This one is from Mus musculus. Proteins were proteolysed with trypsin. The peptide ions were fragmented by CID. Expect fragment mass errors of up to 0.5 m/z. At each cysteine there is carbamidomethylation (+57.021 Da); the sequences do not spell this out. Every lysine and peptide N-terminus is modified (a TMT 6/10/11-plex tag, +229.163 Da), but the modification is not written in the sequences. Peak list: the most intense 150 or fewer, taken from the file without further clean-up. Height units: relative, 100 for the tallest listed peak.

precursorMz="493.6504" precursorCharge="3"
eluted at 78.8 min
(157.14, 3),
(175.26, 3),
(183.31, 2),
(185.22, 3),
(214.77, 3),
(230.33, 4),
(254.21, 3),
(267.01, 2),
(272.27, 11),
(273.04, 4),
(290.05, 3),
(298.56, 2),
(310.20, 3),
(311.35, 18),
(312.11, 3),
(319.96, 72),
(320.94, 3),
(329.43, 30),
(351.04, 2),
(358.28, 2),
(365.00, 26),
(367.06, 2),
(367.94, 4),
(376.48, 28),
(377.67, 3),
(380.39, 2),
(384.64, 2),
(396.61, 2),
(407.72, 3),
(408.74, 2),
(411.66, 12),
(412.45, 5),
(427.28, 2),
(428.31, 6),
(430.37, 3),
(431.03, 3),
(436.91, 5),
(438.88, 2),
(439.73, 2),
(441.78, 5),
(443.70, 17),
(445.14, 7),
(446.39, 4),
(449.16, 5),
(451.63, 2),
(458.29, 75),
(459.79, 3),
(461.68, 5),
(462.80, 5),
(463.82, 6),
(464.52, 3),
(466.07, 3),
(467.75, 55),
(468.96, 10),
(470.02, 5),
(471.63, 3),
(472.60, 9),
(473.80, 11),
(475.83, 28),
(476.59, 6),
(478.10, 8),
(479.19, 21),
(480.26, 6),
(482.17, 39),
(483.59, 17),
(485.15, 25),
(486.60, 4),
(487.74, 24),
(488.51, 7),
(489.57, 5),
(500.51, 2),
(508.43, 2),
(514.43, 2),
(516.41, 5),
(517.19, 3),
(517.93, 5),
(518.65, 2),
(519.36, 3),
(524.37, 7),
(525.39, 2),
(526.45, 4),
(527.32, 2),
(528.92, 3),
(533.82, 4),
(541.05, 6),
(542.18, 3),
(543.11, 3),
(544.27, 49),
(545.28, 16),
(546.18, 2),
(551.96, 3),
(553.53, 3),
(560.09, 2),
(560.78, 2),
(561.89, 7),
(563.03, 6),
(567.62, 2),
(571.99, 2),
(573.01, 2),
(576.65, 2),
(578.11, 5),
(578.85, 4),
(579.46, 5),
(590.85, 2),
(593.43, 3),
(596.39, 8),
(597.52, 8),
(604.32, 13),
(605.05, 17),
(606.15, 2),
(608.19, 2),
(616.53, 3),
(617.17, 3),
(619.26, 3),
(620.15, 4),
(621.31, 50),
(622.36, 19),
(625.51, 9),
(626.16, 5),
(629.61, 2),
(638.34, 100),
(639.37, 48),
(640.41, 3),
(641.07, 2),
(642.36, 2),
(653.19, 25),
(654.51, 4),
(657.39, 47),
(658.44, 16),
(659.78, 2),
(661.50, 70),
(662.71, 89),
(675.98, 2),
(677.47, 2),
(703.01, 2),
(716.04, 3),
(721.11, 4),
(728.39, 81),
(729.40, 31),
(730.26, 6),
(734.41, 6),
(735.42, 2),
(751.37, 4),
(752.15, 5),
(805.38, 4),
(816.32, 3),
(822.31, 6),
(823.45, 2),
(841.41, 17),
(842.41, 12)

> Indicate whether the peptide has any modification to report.
No, none to report.

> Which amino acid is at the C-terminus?
R, that is, arginine.

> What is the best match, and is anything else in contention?
GASVLALPLRPR (99%)

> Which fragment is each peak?
365.00 [b6(2+)], 376.48 [y6(2+)], 411.66 [y7(2+)], 487.74 [precursor-H2O(3+)], 544.27 [b4], 545.28 [b4 M+1], 604.32 [b10(2+)], 621.31 [y5-NH3], 622.36 [y5-NH3 M+1], 638.34 [y5], 639.37 [y5 M+1], 653.19 [b11(2+)], 657.39 [b5], 658.44 [b5 M+1], 728.39 [b6], 729.40 [b6 M+1], 841.41 [b7], 842.41 [b7 M+1]

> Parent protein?
Ribosomal oxygenase 1 (Riox1, Q9JJF3), residues 30 to 41.

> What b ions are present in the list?
b4, b5, b6, b7, b10 and b11.